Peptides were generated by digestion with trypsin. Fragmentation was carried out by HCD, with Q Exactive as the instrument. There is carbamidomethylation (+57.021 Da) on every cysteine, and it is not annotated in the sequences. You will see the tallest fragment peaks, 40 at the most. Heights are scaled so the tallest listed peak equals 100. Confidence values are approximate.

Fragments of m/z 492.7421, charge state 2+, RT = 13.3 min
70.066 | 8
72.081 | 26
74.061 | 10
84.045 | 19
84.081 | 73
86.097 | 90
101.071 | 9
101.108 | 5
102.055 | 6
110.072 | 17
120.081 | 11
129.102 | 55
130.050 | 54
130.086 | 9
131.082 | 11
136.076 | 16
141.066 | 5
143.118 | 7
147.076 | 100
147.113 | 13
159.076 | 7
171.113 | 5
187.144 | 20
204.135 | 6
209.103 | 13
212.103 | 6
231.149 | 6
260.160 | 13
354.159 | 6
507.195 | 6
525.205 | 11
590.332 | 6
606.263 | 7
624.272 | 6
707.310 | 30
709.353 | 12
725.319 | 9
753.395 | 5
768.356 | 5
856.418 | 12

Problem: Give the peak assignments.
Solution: y1 +Q 147.076, y2 +I 260.160, b2 +HA 209.103, b5 +DNS 525.205, b6 +V 624.272, b7 +T 725.319, y1-NH3 130.050, b5-H2O 507.195, b6-H2O 606.263, b7-H2O 707.310, b7-H2O²⁺ 354.159, V immonium 72.081, T immonium 74.061, Q-NH3 immonium 84.045, L/I immonium 86.097, Q immonium 101.071, H immonium 110.072

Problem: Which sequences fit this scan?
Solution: HADNSVTIQ
Confidence: firm